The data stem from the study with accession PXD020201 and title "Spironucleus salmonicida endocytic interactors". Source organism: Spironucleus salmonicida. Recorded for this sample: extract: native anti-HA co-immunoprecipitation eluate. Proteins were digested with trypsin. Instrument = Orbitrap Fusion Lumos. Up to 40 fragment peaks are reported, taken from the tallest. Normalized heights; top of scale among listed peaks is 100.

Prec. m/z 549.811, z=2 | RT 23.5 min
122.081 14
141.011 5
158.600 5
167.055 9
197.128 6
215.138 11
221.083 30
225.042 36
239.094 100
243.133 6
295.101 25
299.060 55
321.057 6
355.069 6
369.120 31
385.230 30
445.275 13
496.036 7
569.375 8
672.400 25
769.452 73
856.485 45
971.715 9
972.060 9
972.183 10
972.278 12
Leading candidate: ELSPNLGQIK, probable, 90%
Explained intensity: 35% | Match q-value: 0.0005 | Order not fixed by the main ion series: E1-L2, N5-L6, G7-K10
Identified fragments: a2 = 215.138; b2 = 243.133; y7++ = 385.230; y4 = 445.275; y6 = 672.400; y7 = 769.452; y8 = 856.485